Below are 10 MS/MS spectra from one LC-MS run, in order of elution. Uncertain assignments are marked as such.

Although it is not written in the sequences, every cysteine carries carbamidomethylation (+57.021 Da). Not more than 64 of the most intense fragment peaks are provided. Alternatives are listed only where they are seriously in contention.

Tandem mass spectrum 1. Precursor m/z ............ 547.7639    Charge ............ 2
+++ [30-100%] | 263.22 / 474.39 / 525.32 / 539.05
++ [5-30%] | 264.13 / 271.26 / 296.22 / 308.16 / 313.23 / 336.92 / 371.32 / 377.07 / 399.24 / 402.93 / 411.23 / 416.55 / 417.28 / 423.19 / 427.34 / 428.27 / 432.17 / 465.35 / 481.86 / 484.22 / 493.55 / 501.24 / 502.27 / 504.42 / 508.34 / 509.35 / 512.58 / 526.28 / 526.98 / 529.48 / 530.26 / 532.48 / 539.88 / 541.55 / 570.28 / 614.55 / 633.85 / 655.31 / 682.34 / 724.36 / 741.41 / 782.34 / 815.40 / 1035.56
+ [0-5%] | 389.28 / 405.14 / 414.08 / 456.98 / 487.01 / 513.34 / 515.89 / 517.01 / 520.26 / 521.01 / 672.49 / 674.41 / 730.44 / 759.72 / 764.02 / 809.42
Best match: RRPDFCPF
Est. probability: 0.90
Error: +0.5 ppm
Matched intensity: 48%
Taxon: Homo sapiens
Residues whose order the peaks leave open: P3-D4, P7-F8
Peak assignments: b4 (525.32); y2 (263.22); parent-18^2 (539.05); b4-17 (508.34); b6-17 (815.40); b4 iso1 (526.28); y3 (423.19); y4 (570.28); b2 (313.23); b2-17 (296.22); y6 (782.34); b4-17 iso1 (509.35); b5-17 (655.31); y3-18 (405.14); b5 (672.49)

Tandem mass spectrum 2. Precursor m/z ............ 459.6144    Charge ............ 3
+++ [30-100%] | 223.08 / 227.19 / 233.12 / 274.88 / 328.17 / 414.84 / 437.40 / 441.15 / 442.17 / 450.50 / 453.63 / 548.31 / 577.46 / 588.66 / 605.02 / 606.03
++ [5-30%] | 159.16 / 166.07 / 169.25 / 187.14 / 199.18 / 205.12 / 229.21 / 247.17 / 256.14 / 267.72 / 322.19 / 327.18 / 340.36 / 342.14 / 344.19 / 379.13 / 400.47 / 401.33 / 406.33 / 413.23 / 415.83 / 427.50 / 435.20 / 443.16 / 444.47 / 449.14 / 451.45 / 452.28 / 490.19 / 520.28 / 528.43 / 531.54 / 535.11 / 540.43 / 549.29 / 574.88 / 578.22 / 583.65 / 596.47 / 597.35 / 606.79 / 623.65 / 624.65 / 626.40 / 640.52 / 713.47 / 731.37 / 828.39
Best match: LAHKKLHIRNF
Est. probability: 0.90
Error: +0.9 ppm
Matched intensity: 12%
Taxon: Homo sapiens
Residues whose order the peaks leave open: L1-H3, L6-H7, I8-N10
Peak assignments: b7^2 (414.84); parent-18^3 (453.63); y8^2 (528.43); y1 (166.07); b7 (828.39); y6^2 (400.47); b3 (322.19)

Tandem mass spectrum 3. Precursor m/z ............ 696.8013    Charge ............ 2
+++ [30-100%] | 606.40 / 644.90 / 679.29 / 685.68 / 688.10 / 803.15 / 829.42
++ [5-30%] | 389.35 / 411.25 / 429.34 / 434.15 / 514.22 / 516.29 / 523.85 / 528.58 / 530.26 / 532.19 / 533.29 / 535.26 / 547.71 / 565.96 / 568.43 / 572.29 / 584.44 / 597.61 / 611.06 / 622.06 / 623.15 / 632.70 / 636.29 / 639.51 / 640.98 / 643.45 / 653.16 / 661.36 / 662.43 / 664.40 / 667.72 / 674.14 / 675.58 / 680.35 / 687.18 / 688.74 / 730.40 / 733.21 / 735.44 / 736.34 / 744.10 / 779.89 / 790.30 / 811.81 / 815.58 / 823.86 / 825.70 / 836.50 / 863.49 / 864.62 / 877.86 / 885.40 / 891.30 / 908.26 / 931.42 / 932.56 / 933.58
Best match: TCTVSGGSISSSSY
Est. probability: 0.40
Peak assignments: parent-18^2 (688.10); b6 (606.40); y6 (643.45); y5 (530.26); y7 (730.40); b9 (863.49); y10 (931.42); a4 (434.15)

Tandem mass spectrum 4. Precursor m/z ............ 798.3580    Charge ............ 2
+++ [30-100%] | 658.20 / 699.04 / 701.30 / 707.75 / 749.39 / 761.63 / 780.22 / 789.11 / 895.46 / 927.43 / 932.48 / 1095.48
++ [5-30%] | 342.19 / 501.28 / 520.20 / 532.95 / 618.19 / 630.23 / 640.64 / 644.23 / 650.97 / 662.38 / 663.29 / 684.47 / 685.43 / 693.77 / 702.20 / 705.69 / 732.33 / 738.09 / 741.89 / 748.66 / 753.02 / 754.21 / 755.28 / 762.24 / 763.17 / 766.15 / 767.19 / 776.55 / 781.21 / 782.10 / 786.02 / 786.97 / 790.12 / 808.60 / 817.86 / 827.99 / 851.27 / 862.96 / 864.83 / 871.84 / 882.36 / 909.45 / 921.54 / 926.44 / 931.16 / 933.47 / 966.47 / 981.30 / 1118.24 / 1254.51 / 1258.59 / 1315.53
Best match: SFDKSCAVAEYGVY
Est. probability: 0.99
Error: +2.6 ppm
Matched intensity: 24%
Residues whose order the peaks leave open: S1-V8, V13-Y14
Peak assignments: b8 (895.46); parent-18^2 (789.11); b10 (1095.48); y6 (701.30); b11 (1258.59); b9 (966.47); y4 (501.28); y6 iso1 (702.20); y5 (630.23); b12 (1315.53)

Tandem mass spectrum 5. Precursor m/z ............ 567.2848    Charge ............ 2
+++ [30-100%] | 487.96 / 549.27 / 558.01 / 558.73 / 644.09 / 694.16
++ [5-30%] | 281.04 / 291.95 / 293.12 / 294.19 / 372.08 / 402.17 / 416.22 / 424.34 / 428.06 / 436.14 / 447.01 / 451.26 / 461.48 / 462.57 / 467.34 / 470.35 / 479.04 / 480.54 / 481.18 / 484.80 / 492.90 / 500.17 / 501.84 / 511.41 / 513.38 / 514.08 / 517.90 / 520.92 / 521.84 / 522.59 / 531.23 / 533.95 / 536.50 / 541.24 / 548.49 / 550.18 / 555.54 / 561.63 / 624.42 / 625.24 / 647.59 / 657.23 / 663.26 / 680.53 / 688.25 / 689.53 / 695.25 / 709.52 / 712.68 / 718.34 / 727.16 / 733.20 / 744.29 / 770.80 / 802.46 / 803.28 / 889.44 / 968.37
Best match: unidentified

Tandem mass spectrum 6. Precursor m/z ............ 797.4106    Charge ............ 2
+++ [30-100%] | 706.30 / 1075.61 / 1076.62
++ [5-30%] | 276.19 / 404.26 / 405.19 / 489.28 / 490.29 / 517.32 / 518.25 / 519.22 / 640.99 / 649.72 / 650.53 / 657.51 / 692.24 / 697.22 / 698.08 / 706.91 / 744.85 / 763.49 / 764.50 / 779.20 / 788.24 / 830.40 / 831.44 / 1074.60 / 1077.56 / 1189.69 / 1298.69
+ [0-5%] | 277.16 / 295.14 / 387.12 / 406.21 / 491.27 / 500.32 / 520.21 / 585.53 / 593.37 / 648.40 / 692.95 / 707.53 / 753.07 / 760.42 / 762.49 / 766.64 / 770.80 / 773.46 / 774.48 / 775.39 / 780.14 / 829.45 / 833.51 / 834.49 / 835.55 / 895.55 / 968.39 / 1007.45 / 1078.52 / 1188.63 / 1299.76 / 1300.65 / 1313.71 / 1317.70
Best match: not identified

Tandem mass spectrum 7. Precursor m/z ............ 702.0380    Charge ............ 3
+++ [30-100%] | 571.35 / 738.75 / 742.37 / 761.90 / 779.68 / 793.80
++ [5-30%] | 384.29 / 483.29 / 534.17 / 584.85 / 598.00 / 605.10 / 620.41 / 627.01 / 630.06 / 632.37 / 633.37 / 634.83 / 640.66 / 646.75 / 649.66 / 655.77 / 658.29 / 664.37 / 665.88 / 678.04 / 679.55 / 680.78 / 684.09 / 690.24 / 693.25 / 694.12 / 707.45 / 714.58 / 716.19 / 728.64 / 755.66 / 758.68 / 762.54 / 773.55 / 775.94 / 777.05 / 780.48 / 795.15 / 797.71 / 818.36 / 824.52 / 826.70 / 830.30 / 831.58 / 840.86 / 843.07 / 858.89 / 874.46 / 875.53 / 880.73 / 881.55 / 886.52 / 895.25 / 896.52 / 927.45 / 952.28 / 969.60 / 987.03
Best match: no confident match

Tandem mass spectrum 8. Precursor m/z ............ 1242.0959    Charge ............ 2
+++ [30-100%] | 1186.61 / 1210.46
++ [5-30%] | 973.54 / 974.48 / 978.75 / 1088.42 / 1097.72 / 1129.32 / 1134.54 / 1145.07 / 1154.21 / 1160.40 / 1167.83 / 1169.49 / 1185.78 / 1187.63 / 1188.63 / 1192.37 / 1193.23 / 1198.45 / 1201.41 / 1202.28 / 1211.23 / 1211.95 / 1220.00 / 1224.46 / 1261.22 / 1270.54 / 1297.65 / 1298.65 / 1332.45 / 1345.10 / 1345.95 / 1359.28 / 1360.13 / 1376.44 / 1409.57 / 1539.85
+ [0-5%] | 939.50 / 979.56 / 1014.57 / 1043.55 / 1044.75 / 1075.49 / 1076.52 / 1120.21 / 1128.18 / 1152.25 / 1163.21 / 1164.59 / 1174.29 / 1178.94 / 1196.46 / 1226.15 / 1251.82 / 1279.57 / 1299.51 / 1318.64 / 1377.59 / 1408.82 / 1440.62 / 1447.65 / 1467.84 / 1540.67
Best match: no confident match

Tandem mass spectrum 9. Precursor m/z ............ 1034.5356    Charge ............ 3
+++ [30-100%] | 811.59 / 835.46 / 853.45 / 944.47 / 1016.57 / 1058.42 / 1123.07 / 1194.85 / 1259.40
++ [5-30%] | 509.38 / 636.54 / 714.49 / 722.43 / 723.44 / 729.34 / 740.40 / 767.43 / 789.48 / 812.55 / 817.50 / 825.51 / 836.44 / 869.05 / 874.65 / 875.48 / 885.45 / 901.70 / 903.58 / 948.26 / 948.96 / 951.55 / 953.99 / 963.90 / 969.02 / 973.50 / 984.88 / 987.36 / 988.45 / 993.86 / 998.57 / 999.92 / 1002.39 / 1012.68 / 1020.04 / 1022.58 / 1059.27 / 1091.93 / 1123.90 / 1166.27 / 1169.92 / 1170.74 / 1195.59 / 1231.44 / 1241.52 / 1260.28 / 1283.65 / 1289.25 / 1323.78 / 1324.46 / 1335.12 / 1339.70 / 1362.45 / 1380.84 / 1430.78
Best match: LEVNEEGSEAAASTAVVIAGRSLNPNRVTF
Est. probability: 0.90
Error: +2.0 ppm
Matched intensity: 27%
Taxon: Homo sapiens
Residues whose order the peaks leave open: L1-E2, S13-F30
Peak assignments: y24^2 (1194.85); y25^2 (1259.40); y22^2 (1123.07); b10 or y21^2 (1058.42); y28^3 (953.99); y27^2 (1380.84); y20^2 (1022.58); b9 (987.36); y18^2 (951.55); y23^2 (1166.27); b9 iso1 (988.45); y26^2 (1323.78)

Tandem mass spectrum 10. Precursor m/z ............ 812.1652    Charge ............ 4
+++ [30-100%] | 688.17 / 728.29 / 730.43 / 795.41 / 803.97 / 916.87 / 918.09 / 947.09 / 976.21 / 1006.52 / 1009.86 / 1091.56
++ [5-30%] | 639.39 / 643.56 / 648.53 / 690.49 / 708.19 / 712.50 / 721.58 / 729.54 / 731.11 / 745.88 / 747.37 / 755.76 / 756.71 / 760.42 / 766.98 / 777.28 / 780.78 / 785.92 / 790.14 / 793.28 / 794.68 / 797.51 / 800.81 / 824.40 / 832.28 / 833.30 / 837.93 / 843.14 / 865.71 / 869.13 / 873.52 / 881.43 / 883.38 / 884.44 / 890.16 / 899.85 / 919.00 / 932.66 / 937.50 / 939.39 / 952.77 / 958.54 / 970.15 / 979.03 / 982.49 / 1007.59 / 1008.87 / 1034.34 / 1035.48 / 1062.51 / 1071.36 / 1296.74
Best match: unknown

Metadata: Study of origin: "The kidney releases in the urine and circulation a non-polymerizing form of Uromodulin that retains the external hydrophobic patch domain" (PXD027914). The sample was prepared from Homo sapiens. Recorded for this sample: method: Orbitrap Fusion Lumos, chymotrypsin digest, CID. Peptides were generated by digestion with chymotrypsin. Fragmentation mode: CID. Fragment tolerance: 0.5 m/z.